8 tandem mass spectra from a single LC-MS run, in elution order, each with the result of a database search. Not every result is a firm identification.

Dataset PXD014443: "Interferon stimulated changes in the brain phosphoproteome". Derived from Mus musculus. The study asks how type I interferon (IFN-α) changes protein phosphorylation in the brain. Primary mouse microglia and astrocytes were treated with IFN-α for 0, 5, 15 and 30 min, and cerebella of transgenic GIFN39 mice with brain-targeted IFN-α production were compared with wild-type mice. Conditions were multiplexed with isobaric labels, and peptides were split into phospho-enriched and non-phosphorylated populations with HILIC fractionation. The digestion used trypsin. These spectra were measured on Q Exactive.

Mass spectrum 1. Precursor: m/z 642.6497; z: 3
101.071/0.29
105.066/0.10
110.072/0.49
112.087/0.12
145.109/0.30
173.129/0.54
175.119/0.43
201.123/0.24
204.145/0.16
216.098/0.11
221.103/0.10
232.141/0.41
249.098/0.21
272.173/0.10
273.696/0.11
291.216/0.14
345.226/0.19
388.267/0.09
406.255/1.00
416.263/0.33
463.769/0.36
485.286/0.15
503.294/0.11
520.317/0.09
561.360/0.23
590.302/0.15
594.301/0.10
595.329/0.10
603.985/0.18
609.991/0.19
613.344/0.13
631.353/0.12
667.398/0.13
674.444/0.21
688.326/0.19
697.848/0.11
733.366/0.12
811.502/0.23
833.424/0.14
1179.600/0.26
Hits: {"(itraq4)-SLASQSS(ph)DDHLNK(itraq4)R": "possible, 60%", "(itraq4)-SLASQS(ph)SDDHLNK(itraq4)R": "possible, 40%"}
Neutral mass: 1924.927 Da
Assignments for the first candidate:
Imm-Q	101.071
Imm-H	110.072
Imm-R-NH3	112.087
intact tag	145.109
y1	175.119
a1	204.145
internal SQ	216.098
b1	232.141
b2	345.226
a3	388.267
y5++	406.255
b3	416.263
y6++	463.769
b4-H2O	485.286
b4	503.294
y3	561.360
parent-H3PO4+++	609.991
b5-H2O	613.344
b5	631.353
y4	674.444
y5	811.502

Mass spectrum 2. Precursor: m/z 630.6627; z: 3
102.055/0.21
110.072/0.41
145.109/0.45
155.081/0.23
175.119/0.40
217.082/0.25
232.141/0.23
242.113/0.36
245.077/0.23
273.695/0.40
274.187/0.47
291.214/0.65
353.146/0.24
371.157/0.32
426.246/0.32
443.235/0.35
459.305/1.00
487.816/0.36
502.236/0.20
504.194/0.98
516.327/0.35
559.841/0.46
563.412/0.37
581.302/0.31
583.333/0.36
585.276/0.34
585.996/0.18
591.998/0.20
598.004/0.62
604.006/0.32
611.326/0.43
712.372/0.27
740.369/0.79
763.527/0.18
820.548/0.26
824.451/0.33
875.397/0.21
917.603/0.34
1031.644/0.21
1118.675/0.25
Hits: {"(itraq4)-SGGS(ph)STASGGPGSLK(itraq4)K(itraq4)": "possible, 50%", "(itraq4)-SGGSS(ph)TASGGPGSLK(itraq4)K(itraq4)": "possible, 40%"}
Neutral mass: 1888.966 Da
Assignments for the first candidate:
intact tag	145.109
internal GP	155.081
b1	232.141
internal PGS	242.113
y2-NH3++	273.695
y1-NH3	274.187
y1	291.214
y6++	459.305
y7++	487.816
b5-H3PO4	502.236
y8++	516.327
y9++	559.841
y2	563.412
parent-H3PO4+++	598.004
y4	763.527
y5	820.548
b10-H3PO4	875.397
y6	917.603
y8	1031.644
y9	1118.675

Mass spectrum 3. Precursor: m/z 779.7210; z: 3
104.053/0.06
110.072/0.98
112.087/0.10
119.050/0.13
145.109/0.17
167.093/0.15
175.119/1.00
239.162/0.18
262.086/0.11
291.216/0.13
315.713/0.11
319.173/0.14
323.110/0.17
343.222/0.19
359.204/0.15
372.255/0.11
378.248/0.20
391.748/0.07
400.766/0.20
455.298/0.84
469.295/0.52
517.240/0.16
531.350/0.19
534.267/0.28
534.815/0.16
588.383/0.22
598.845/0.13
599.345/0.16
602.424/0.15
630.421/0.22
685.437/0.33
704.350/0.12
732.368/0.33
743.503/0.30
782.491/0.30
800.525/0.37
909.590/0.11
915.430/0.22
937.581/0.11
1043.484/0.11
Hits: {"(itraq4)-K(itraq4)NVLGHMQQGGS(ph)PTPFDR": "confident, 98%"}
PTMs: an iTRAQ 4-plex tag on the N-terminus, an iTRAQ 4-plex tag on K1 and phosphorylation on S12
Chemical formula: C92[13C]6H158N29[15N]2O31PS
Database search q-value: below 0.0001
Neutral mass: 2336.141 Da
Order not fixed by the main ion series: K1-N2, Q9-S12, P13-T14, P15-D17
Assignments:
Imm-M	104.053
Imm-H	110.072
Imm-R-NH3	112.087
intact tag	145.109
y1	175.119
b3++	315.713
b4++	372.255
b5++	400.766
b6++	469.295
y4-NH3	517.240
b2	531.350
y4	534.267
b7++	534.815
b8++	598.845
b8++ isotope	599.345
a3	602.424
b3	630.421
y6	732.368
b4	743.503
b5	800.525
a6	909.590
y9-H3PO4	915.430
b6	937.581
y10-H3PO4	1043.484

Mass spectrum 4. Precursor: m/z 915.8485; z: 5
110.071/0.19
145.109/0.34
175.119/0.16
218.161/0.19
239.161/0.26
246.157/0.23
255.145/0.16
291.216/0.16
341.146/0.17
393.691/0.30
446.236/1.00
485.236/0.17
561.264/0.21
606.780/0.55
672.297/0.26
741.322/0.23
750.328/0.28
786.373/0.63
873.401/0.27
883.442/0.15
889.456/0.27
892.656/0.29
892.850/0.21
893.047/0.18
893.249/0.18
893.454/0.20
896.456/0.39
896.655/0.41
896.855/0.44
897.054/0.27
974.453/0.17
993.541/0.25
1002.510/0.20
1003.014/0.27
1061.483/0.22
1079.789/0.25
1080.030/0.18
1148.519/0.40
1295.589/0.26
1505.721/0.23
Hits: {"(itraq4)-TWHERDQDMSS(ph)PTTMK(itraq4)K(itraq4)PEK(itraq4)PLFSSTSPQDSSPR": "probable, 85%", "(itraq4)-TWHERDQDMS(ph)SPTTMK(itraq4)K(itraq4)PEK(itraq4)PLFSSTSPQDSSPR": "unlikely, 10%"}
PTMs: an iTRAQ 4-plex tag on the N-terminus, phosphorylation on S11, an iTRAQ 4-plex tag on K16, an iTRAQ 4-plex tag on K17 and an iTRAQ 4-plex tag on K20
Chemical formula: C182[13C]12H309N52[15N]4O65PS2
Neutral mass: 4574.206 Da
Order not fixed by the main ion series: W2-D6, Q7-D8, S10-S11, P12-K17, P18-E19, P21-L22, P28-Q29, S31-P33
Assignments for the first candidate:
Imm-H	110.071
intact tag	145.109
y1	175.119
a1	218.161
b1	246.157
y2-NH3	255.145
internal PQD	341.146
y7++	393.691
y4	446.236
b6++	485.236
y5	561.264
b8++	606.780
b9++	672.297
b11-H3PO4++	750.328
y7	786.373
y8	873.401
y15++	889.456
y9	974.453
y23+++	993.541
y17++	1002.510
y17++ isotope	1003.014
y10	1061.483
y11	1148.519
y12	1295.589
y14	1505.721

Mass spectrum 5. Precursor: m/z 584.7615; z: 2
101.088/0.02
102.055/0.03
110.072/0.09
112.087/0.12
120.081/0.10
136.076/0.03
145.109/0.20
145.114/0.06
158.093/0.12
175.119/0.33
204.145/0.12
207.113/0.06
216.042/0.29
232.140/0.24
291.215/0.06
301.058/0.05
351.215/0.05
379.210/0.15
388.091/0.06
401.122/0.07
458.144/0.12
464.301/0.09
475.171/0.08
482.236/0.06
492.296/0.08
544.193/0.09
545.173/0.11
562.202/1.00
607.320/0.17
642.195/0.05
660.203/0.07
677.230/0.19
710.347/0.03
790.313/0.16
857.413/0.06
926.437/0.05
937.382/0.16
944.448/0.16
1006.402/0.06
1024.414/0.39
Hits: {"(itraq4)-SFLDSGY(ph)R": "confident, 99%"}
PTMs: an iTRAQ 4-plex tag on the N-terminus and phosphorylation on Y7
Chemical formula: C46[13C]3H74N12[15N]O18P
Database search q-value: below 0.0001
Neutral mass: 1167.508 Da
Order not fixed by the main ion series: G6-Y7
Assignments:
Imm-R-NH3	112.087
Imm-F	120.081
Imm-Y	136.076
intact tag	145.109
y1-NH3	158.093
y1	175.119
a1	204.145
Imm-Y(ph)	216.042
b1	232.140
internal GY(ph)	301.058
a2	351.215
b2	379.210
internal SGY(ph)	388.091
y2-NH3	401.122
y3-NH3	458.144
a3	464.301
y3	475.171
b3	492.296
y4-H2O	544.193
y4-NH3	545.173
y4	562.202
b4	607.320
y5-NH3	660.203
y5	677.230
y6	790.313
y7	937.382

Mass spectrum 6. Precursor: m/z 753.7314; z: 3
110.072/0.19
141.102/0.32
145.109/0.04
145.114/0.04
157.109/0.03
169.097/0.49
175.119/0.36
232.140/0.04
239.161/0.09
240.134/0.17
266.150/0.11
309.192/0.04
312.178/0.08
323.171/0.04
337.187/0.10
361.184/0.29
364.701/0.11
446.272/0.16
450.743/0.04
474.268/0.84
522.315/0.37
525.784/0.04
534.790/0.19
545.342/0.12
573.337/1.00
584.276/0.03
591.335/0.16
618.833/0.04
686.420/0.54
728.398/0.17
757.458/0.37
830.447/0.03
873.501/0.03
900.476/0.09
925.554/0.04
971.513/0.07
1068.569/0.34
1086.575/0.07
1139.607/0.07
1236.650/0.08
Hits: {"(itraq4)-SELVLAPAPAPAATHS(ph)PLHR": "confident, 99%"}
PTMs: an iTRAQ 4-plex tag on the N-terminus and phosphorylation on S16
Chemical formula: C95[13C]3H160N28[15N]O30P
Neutral mass: 2258.172 Da
Order not fixed by the main ion series: P7-A8, P9-S16, P17-L18
Assignments:
Imm-H	110.072
internal AP-CO	141.102
intact tag	145.109
y1-H2O	157.109
internal AP	169.097
y1	175.119
b1	232.140
internal APA	240.134
internal PAP	266.150
y2	312.178
internal APAP	337.187
b2	361.184
y6-H3PO4++	364.701
a3	446.272
y8-H3PO4++	450.743
b3	474.268
y4	522.315
y10-H3PO4++	534.790
a4	545.342
b4	573.337
y5-H3PO4	591.335
y12-H3PO4++	618.833
b5	686.420
y6-H3PO4	728.398
b6	757.458
y8-H3PO4	900.476
b8	925.554
y9-H3PO4	971.513
y10-H3PO4	1068.569
y11-H3PO4	1139.607
y12-H3PO4	1236.650

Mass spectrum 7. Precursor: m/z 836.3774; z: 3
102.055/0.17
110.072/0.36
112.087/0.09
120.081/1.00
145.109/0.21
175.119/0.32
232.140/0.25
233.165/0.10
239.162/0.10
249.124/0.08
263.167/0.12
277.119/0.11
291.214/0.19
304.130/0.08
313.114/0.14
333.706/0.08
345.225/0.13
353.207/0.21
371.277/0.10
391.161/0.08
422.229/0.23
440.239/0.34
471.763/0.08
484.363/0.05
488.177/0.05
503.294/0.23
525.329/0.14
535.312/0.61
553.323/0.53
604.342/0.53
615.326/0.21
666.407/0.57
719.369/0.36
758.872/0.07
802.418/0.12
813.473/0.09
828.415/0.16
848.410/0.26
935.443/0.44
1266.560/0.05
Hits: {"(itraq4)-AHSLLFENSDS(ph)FSEDTGTLGR": "likely, 70%", "(itraq4)-AHSLLFENS(ph)DSFSEDTGTLGR": "unlikely, 25%"}
Neutral mass: 2506.110 Da
Assignments for the first candidate:
Imm-E	102.055
Imm-H	110.072
Imm-R-NH3	112.087
Imm-F	120.081
intact tag	145.109
y1	175.119
y2	232.140
internal FE-CO	249.124
internal FE	277.119
b5++	333.706
y3	345.225
b2	353.207
internal FEN	391.161
b3-H2O	422.229
b3	440.239
b7++	471.763
y5	503.294
a4	525.329
b4-H2O	535.312
b4	553.323
y6	604.342
b5	666.407
y7	719.369
b6	813.473
y8	848.410
y9	935.443
y12-H3PO4	1266.560

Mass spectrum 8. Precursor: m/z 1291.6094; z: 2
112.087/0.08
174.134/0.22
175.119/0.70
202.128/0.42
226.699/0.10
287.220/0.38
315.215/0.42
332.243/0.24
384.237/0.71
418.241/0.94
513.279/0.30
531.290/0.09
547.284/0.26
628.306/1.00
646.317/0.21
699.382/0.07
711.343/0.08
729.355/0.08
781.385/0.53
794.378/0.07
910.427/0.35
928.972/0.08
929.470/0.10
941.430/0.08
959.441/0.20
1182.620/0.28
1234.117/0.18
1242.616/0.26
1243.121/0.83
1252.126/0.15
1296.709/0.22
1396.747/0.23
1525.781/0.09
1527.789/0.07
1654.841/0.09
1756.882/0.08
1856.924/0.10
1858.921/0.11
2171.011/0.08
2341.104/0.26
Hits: {"(itraq4)-GLS(ph)EDTTEETLK(itraq4)ESFEGSVR": "probable, 90%", "(itraq4)-GLSEDT(ph)TEETLK(itraq4)ESFEGSVR": "unlikely, 10%"}
PTMs: an iTRAQ 4-plex tag on the N-terminus, phosphorylation on S3 and an iTRAQ 4-plex tag on K12
Chemical formula: C100[13C]6H173N26[15N]2O44P
Neutral mass: 2581.204 Da
Order not fixed by the main ion series: S3-D5, T10-L11, S14-F15, G17-V19
Assignments for the first candidate:
Imm-R-NH3	112.087
a1	174.134
y1	175.119
b1	202.128
a2	287.220
b2	315.215
b3-H3PO4	384.237
y4	418.241
b4-H3PO4	513.279
y5	547.284
b5-H3PO4	628.306
b6-H3PO4	729.355
y7	781.385
y8	910.427
y15++	928.972
y15++ isotope	929.470
b8-H3PO4	959.441
y9	1182.620
parent-H3PO4++	1242.616
y11	1396.747
y13	1654.841
y15	1856.924